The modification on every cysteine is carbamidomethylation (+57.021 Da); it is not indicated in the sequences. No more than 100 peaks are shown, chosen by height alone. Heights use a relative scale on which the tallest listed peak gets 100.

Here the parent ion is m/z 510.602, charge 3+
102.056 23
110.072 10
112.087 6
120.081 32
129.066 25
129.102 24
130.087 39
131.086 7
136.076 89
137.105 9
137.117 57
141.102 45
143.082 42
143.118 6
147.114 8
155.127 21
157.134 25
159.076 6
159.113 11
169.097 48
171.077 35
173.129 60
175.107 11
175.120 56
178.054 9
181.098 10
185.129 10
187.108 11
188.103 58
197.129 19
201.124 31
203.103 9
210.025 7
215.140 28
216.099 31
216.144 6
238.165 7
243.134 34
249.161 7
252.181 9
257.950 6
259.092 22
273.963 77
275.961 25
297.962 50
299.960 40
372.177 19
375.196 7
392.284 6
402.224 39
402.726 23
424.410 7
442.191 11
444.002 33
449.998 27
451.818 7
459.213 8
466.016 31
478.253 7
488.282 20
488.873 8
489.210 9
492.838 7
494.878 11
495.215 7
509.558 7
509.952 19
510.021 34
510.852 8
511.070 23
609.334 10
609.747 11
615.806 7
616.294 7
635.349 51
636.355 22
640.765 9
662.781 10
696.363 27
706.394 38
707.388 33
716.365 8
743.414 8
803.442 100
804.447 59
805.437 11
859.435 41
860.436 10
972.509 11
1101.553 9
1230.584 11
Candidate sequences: {"VSLEEIYSGCTK[Label:13C(6)15N(2)]K[Label:13C(6)15N(2)]": "very likely"}
Modified residues: a heavy SILAC label on K12 and a heavy SILAC label on K13 | Molecular formula: C53[13C]12H108N12[15N]4O23S | Monoisotopic mass: 1528.7778 Da | Backbone bonds with an ion: 9 of 12 | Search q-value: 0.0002 | Observed mass: 1528.784 Da
Fragment assignments: {"136.076": "immonium Y", "137.117": "y1-H2O+", "169.097": "b2-H2O+", "859.435": "y7+", "696.363": "y6+", "102.056": "immonium E", "155.127": "y1+", "972.509": "y8+", "159.113": "a2+", "187.108": "b2+", "1230.584": "y10+", "609.334": "y5+", "860.436": "y7+ iso1", "1101.553": "y9+", "478.253": "y8-NH3++", "615.806": "y10++", "392.284": "y3+"}

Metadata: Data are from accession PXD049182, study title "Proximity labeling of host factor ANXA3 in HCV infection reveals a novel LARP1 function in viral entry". SILAC-labeled Huh7.5 cells, biotin labeling, streptavidin pull-down of mixed light/heavy lysates, SDS-PAGE and in-gel trypsin digestion; nanoAcquity C18 60 min gradient, Q Exactive DDA top15 HCD. Enzyme used for proteolysis: trypsin. Acquisition: HCD on Q Exactive.